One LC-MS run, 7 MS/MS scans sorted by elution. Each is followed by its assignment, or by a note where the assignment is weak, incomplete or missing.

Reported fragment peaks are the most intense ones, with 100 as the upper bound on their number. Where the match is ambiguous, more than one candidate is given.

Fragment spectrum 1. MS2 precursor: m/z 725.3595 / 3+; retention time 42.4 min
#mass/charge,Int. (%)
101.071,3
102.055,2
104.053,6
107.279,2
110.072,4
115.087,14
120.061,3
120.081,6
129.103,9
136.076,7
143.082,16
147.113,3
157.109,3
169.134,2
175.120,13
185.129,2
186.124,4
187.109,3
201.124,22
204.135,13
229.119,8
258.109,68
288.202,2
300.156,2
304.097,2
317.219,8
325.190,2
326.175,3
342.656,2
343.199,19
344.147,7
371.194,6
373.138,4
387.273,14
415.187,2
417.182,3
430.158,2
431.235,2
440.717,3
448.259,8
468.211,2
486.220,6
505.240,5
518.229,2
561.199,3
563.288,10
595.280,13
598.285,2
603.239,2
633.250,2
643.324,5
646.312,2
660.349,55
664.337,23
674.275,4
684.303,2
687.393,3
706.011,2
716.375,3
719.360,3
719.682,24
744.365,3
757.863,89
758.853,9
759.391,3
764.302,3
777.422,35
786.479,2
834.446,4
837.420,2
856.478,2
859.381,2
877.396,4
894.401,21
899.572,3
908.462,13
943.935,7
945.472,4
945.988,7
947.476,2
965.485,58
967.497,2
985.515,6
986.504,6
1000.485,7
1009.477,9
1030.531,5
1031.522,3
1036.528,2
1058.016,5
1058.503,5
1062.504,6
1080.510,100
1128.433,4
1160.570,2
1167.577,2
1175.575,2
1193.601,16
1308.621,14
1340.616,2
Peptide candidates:
1. RQFLDPVEMAMFNADVIR with a sodium ion in place of a proton (+21.982 Da) (unlocalised) [0.90]
Measured neutral mass: 2173.057 Da
Annotation: 101.071 -> Q immonium | 104.053 -> M immonium | 120.081 -> F immonium | 157.109 -> y1-H2O | 175.120 -> y1 | 288.202 -> y2 | 326.175 -> int(LDP) | 387.273 -> y3 | 643.324 -> b5-NH3 | 660.349 -> b5 | 719.360 -> precursor-H2O 3+ | 719.682 -> precursor-NH3 3+ | 757.863 -> y13 2+ | 834.446 -> y7 | 856.478 -> b7 | 894.401 -> b15 2+ | 943.935 -> b16 2+ | 947.476 -> y8-H2O | 965.485 -> y8 | 1000.485 -> b17 2+ | 1009.477 -> y17 2+ | 1036.528 -> y9 | 1167.577 -> y10 | 1340.616 -> b11

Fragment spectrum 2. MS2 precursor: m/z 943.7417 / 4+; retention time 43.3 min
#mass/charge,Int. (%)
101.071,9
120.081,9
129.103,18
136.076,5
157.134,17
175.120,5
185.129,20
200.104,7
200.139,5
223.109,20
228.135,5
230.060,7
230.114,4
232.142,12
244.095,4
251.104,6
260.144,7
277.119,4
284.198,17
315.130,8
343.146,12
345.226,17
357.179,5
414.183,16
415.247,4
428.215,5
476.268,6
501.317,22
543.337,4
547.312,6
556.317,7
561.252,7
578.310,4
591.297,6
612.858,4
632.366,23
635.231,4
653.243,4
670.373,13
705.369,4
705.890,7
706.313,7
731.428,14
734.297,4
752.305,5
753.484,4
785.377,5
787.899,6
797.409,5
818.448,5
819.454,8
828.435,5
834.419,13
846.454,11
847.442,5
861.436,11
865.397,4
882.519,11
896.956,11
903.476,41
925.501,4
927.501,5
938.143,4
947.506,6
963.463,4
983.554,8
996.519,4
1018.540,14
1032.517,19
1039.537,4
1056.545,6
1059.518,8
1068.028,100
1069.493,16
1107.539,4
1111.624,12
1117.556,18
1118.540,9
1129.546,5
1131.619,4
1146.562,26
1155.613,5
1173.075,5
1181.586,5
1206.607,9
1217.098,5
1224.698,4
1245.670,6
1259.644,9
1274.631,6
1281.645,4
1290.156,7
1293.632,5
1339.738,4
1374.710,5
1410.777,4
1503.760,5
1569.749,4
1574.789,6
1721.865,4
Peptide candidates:
1. ALVMKPIETQLDAQVP(ox)NLAFAEENIAIKDDLMGR with an M+2 precursor [0.90]
PTMs: oxidation on P16
Calculated mass: 3768.9430 Da
Bond coverage: 24 of 33
Measured neutral mass: 3770.938 Da (M+2 peak)
Residues the ladder does not order: A1-L2, M4-K5, P6-E8, Q14-V15, P16-L18, K28-D29, L31-M32
Annotation: 101.071 -> Q immonium | 120.081 -> F immonium | 157.134 -> a2 | 175.120 -> y1 | 185.129 -> b2 | 232.142 -> y2 | 284.198 -> b3 | 315.130 -> int(DAQ) | 357.179 -> int(QLD) | 428.215 -> int(QLDA) | 476.268 -> y4 | 543.337 -> b5 | 547.312 -> b10-H2O 2+ | 556.317 -> b10 2+ | 591.297 -> y5 | 612.858 -> b11 2+ | 670.373 -> b12 2+ | 705.890 -> b13 2+ | 787.899 -> y14 2+ | 819.454 -> b15 2+ | 834.419 -> y7 | 861.436 -> y15 2+ | 882.519 -> b8 | 896.956 -> y16 2+ | 947.506 -> y8 | 983.554 -> b9 | 1018.540 -> y9 | 1111.624 -> b10 | 1131.619 -> y10 | 1224.698 -> b11 | 1245.670 -> y11 | 1339.738 -> b12 | 1374.710 -> y12 | 1410.777 -> b13 | 1503.760 -> y13 | 1574.789 -> y14 | 1721.865 -> y15

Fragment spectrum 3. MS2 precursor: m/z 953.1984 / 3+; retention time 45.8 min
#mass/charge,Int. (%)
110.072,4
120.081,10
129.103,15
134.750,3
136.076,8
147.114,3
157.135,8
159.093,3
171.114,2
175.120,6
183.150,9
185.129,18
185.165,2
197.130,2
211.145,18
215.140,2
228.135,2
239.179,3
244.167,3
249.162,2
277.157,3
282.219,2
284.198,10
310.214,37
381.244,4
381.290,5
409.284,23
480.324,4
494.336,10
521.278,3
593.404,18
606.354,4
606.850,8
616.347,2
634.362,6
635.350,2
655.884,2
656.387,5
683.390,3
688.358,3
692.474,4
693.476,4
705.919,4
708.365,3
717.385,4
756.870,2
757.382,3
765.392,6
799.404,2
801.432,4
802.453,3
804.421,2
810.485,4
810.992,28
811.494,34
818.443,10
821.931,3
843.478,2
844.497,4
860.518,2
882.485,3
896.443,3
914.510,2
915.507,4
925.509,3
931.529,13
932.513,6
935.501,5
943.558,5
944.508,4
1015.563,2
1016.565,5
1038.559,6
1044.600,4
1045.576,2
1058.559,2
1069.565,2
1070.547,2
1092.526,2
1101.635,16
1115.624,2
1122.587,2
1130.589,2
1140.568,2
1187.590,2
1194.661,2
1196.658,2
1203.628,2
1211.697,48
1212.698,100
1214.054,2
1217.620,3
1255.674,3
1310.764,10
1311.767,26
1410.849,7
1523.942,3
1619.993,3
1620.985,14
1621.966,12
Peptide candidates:
1. TGFSKLPIVDENNNILGIITNTDVIR with an M+1 precursor [0.90]
PTMs: none
Calculated mass: 2855.5393 Da
Bond coverage: 13 of 25
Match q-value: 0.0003
Measured neutral mass: 2856.573 Da (M+1 peak)
Residues the ladder does not order: T1-K5, P7-I8, D10-N13, N21-I25
Annotation: 120.081 -> F immonium | 175.120 -> y1 | 521.278 -> b5 | 616.347 -> b6-H2O | 634.362 -> b6 | 655.884 -> y12-NH3 2+ | 656.387 -> y12-NH3 2+ M+1 | 708.365 -> b13 2+ | 717.385 -> y6 | 756.870 -> b14-NH3 2+ | 765.392 -> b14 2+ | 818.443 -> y7 | 821.931 -> b15 2+ | 844.497 -> b8 | 914.510 -> y8-NH3 | 915.507 -> y8-NH3 M+1 | 931.529 -> y8 | 943.558 -> b9 | 1044.600 -> y9 | 1101.635 -> y10 | 1310.764 -> y12-NH3 | 1311.767 -> y12-NH3 M+1

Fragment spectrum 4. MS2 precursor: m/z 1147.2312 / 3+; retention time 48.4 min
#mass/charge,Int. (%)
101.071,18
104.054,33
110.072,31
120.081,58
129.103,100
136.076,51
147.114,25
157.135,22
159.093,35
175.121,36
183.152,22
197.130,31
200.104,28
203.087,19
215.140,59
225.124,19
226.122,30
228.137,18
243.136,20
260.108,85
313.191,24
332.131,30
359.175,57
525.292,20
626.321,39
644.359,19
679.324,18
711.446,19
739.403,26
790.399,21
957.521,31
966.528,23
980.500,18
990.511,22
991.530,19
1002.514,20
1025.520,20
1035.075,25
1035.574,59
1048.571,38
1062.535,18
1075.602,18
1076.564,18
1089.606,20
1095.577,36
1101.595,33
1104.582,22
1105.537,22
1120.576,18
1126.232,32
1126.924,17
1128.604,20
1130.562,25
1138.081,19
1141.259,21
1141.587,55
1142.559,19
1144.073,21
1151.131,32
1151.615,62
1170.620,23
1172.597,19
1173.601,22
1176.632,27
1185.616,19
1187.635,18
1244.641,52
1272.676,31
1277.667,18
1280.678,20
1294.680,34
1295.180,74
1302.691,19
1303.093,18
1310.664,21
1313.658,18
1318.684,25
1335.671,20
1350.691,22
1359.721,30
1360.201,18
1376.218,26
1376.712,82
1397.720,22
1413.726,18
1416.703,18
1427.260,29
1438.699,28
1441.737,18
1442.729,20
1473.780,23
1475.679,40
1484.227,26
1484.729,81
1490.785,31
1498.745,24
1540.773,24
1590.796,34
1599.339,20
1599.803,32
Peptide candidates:
1. ELDNDTYTWTMGVRQ(deam)PLFTGFNILSTYQK [0.70]
2. ELDNDTYTWTMGVRQPLFTGFN(deam)ILSTYQK [0.05]
Measured neutral mass: 3438.672 Da
Annotation under the best match: 101.071 -> Q immonium | 104.054 -> M immonium | 120.081 -> F immonium | 129.103 -> y1-H2O | 136.076 -> Y immonium | 147.114 -> y1 | 159.093 -> W immonium | 215.140 -> a2 | 225.124 -> b2-H2O | 243.136 -> b2 | 626.321 -> y5 | 739.403 -> y6 | 957.521 -> y16 2+ | 966.528 -> y8 | 1035.574 -> y18 2+ | 1095.577 -> y9-H2O | 1151.615 -> y20 2+ | 1170.620 -> y10 | 1244.641 -> y21 2+ | 1295.180 -> y22 2+ | 1376.712 -> y23 2+ | 1427.260 -> y24 2+ | 1484.729 -> y25 2+ | 1590.796 -> y27-NH3 2+

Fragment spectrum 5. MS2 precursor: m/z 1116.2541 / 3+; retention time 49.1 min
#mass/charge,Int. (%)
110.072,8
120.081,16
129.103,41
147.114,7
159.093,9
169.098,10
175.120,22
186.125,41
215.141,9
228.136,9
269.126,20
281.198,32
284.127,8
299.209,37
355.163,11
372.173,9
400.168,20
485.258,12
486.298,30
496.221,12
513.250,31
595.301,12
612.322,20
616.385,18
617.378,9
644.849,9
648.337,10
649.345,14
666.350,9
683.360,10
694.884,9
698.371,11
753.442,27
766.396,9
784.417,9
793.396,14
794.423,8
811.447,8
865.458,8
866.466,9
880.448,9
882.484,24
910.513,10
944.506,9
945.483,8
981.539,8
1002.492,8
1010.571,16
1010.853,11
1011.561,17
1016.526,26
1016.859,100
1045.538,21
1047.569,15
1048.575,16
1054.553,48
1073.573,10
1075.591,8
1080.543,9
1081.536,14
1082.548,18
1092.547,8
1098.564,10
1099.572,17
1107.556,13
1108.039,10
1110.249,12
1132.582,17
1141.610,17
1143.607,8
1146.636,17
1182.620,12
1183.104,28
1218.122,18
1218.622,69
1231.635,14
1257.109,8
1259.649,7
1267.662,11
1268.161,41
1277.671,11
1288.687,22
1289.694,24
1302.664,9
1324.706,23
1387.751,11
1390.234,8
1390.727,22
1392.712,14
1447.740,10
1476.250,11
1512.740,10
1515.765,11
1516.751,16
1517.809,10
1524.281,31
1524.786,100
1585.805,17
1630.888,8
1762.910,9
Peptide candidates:
1. GKLPGNMLVATVMSN(deam)MALEVFMKEHGGTLLR with an M+1 precursor [0.85]
2. GKLPGNMLVATVMSNMALEVFMKEHGGTLLR with an M+2 precursor [0.05]
PTMs: deamidation on N15
Calculated mass: 3344.7117 Da
Bond coverage: 16 of 30
Measured neutral mass: 3345.740 Da (M+1 peak)
Residues the ladder does not order: G1-K2, P4-N6, V12-E19, G26-L30
Annotation under the best match: 110.072 -> H immonium | 120.081 -> F immonium | 169.098 -> b2-NH3 | 175.120 -> y1 | 186.125 -> b2 | 269.126 -> int(PGN) | 281.198 -> b3-H2O | 299.209 -> b3 | 400.168 -> int(PGNM) | 513.250 -> int(PGNML) | 612.322 -> int(PGNMLV) | 616.385 -> y6 | 644.849 -> y11 2+ | 648.337 -> b13-NH3 2+ | 698.371 -> b7 | 753.442 -> y7 | 794.423 -> b8-NH3 | 811.447 -> b8 | 865.458 -> y8-NH3 | 866.466 -> y8-NH3 M+1 | 882.484 -> y8 | 910.513 -> b9 | 981.539 -> b10 | 1010.571 -> y9 | 1110.249 -> precursor-NH3 3+ | 1132.582 -> y20 2+ | 1141.610 -> y10 | 1183.104 -> y21 2+ | 1218.622 -> y22 2+ | 1259.649 -> y23-NH3 2+ | 1268.161 -> y23 2+ | 1288.687 -> y11 | 1289.694 -> y11 M+1 | 1324.706 -> y24 2+ | 1387.751 -> y12 | 1390.234 -> y25 2+ | 1390.727 -> y25 2+ M+1 | 1515.765 -> y28-NH3 2+ | 1524.281 -> y28 2+ | 1524.786 -> y28 2+ M+1

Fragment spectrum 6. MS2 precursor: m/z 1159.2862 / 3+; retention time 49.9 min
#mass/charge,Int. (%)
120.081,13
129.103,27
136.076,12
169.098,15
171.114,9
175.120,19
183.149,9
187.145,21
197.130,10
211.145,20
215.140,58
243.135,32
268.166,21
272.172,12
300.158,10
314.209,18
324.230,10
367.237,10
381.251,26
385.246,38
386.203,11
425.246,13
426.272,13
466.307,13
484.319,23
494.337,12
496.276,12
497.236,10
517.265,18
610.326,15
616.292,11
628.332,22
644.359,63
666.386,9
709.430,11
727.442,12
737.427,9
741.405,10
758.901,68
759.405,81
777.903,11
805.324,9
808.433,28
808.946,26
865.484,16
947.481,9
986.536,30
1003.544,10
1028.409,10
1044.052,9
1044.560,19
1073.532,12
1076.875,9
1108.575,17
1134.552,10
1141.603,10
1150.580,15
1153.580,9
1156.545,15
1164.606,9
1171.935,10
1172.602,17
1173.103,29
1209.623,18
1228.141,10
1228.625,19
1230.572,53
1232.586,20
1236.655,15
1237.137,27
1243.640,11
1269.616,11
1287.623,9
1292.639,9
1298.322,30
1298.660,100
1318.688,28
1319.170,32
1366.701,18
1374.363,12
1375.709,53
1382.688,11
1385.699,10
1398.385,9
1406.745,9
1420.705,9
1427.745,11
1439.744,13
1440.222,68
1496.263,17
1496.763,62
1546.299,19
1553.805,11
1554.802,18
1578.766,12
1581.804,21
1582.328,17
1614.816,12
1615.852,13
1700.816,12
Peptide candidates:
1. TLVAVLENYQ(deam)QEDGSVIVPEVLRPYMGGLER [0.40]
2. TLVAVLENYQQ(deam)EDGSVIVPEVLRPYMGGLER [0.25]
3. TLVAVLEN(deam)YQQEDGSVIVPEVLRPYMGGLER [0.15]
4. TLVAVLENYQQEDGSVIVPEVLRPYMGGLER with an M+1 precursor [0.05]
Measured neutral mass: 3474.837 Da
Annotation under the best match: 136.076 -> Y immonium | 175.120 -> y1 | 187.145 -> a2 | 197.130 -> b2-H2O | 215.140 -> b2 | 300.158 -> int(GLE) | 314.209 -> b3 | 367.237 -> b4-H2O | 385.246 -> b4 | 466.307 -> b5-H2O | 484.319 -> b5 | 758.901 -> y13 2+ | 759.405 -> y13 2+ M+1 | 808.433 -> y14 2+ | 986.536 -> y18 2+ | 1003.544 -> b9 | 1044.052 -> y19 2+ | 1044.560 -> y19 2+ M+1 | 1108.575 -> y20 2+ | 1153.580 -> precursor-NH3 3+ | 1172.602 -> y21 2+ | 1173.103 -> y21 2+ M+1 | 1228.141 -> y22-H2O 2+ | 1228.625 -> y22-NH3 2+ | 1237.137 -> y22 2+ | 1243.640 -> b11-NH3 | 1440.222 -> y25 2+ | 1496.763 -> y26 2+ | 1546.299 -> y27 2+ | 1581.804 -> y28 2+ | 1615.852 -> y14

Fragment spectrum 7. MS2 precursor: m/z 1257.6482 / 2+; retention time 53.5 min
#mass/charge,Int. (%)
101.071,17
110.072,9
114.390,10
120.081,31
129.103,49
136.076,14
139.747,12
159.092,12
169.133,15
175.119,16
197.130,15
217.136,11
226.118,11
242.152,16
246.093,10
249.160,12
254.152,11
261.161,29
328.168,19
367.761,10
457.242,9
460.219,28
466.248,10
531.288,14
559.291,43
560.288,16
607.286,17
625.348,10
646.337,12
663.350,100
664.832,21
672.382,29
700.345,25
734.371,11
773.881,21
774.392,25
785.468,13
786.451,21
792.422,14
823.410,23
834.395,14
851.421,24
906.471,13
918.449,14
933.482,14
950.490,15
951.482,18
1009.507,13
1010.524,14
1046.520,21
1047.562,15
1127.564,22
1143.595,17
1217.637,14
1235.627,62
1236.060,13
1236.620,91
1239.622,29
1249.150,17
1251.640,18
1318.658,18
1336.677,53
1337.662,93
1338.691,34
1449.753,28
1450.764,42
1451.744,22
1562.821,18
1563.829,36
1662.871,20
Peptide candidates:
1. LFMPFTNVLITPEAFQPNFGTK with an M+2 precursor [0.65]
2. LFMPFTN(deam)VLITPEAFQPNFGTK with an M+1 precursor [0.25]
Measured neutral mass: 2513.282 Da (M+2 peak)
Annotation under the best match: 101.071 -> Q immonium | 120.081 -> F immonium | 129.103 -> y1-H2O | 261.161 -> b2 | 559.291 -> int(PFTNV) | 646.337 -> y6-NH3 | 663.350 -> y6 | 672.382 -> int(PFTNVL) | 774.392 -> y7-NH3 | 834.395 -> b7-NH3 | 851.421 -> b7 | 950.490 -> b8 | 1009.507 -> y9 | 1046.520 -> b9-NH3 | 1235.627 -> y11 | 1236.620 -> y11 M+1 | 1318.658 -> y12-H2O | 1336.677 -> y12 | 1449.753 -> y13 | 1450.764 -> y13 M+1 | 1562.821 -> y14 | 1563.829 -> y14 M+1

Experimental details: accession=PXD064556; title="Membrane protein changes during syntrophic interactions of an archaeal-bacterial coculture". The study's record names Nitratidesulfovibrio vulgaris str. Hildenborough and Methanococcus maripaludis S2. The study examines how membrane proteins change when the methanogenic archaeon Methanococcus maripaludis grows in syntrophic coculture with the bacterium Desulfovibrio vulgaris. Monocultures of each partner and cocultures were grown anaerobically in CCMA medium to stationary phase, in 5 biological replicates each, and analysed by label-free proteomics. Cleaved with trypsin. Acquisition: HCD on Orbitrap Exploris 480.